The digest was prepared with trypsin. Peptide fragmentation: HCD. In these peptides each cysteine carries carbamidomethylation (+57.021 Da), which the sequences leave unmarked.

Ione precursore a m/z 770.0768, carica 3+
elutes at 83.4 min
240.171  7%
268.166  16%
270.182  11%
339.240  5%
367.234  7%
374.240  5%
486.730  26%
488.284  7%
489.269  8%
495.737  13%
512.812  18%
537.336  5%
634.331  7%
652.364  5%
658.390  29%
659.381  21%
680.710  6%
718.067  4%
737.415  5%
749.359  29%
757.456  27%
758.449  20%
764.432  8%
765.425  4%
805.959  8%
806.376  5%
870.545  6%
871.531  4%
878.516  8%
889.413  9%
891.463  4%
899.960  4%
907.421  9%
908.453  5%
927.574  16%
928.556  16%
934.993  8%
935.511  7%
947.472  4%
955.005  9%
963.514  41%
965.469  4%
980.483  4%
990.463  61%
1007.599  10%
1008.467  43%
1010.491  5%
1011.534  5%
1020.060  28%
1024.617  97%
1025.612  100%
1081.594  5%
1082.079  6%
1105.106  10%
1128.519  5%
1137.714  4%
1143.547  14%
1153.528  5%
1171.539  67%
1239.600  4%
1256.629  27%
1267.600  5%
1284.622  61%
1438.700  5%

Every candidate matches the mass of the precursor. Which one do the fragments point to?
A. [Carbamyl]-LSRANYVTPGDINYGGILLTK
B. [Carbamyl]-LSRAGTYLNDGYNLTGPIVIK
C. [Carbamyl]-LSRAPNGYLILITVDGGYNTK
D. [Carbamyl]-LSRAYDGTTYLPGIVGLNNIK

(D)
How many b and y ions does each candidate match? 1 for A, 1 for B, 1 for C and 17 for D.

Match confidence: 0.90
Fragment ions: 1024.62: y10; 1171.54: b10; 1284.62: b11; 990.46: b9-H2O; 1008.47: b9; 749.36: b6; 658.39: y6; 757.46: y7; 1256.63: a11; 512.81: y10++; 268.17: int LPG; 927.57: y9; 1143.55: a10; 495.74: b9-H2O++; 270.18: int GIV; 1007.60: y10-NH3; 907.42: b8; 955.01: y18++; 889.41: b8-H2O; 634.33: b5; 367.23: int PGIV; 488.28: y4; 870.55: y8; 1438.70: b13; 1153.53: b10-H2O; 1267.60: b11-NH3; 374.24: y3; 806.38: b7; 980.48: a9